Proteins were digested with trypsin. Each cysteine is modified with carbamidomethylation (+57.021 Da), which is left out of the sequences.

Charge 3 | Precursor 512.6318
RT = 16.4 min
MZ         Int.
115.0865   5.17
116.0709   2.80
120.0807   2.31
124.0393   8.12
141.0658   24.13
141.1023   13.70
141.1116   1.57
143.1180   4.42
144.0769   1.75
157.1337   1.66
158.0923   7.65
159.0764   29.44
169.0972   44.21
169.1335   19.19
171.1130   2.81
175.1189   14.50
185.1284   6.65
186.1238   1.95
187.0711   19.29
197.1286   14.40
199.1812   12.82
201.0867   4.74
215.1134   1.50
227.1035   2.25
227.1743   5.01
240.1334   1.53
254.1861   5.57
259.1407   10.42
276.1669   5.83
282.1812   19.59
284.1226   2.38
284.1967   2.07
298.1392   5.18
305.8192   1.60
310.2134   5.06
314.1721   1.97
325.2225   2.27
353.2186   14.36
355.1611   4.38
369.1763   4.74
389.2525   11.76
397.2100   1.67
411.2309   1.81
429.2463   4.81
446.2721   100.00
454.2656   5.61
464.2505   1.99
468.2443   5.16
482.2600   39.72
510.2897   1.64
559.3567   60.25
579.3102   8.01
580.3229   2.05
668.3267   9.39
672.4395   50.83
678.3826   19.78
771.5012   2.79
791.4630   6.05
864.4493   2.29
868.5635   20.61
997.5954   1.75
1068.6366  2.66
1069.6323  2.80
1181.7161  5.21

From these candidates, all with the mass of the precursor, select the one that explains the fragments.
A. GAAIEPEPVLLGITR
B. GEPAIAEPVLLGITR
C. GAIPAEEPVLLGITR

Answer: B, GEPAIAEPVLLGITR.

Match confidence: 0.99
Assignments:
141.1023,int(PA-28)
143.1180,int(LG-28)
157.1337,int(AI-28)
158.0923,y1-17
159.0764,a2
169.0972,int(PA)
169.1335,int(PV-28)
171.1130,int(LG)
175.1189,y1
185.1284,int(AI)
186.1238,y3-18(2+)
187.0711,b2
197.1286,int(PV)
199.1812,int(LL-28)
201.0867,int(AE)
227.1035,int(EP)
227.1743,int(LL)
259.1407,y2-17
276.1669,y2
282.1812,int(PAI)
284.1226,b3
284.1967,int(LLG)
298.1392,int(EPA)
310.2134,int(PVL)
314.1721,int(IAE)
353.2186,int(PAIA)
355.1611,b4
389.2525,y3
397.2100,int(AEPV)
429.2463,y4-17
446.2721,y4
468.2443,b5
482.2600,int(PAIAE)
559.3567,y5
579.3102,int(PAIAEP)
580.3229,int(PAIAEP) iso1
668.3267,b7
672.4395,y6
771.5012,y7
864.4493,b9
868.5635,y8
997.5954,y9
1068.6366,y10
1069.6323,y10 iso1
1181.7161,y11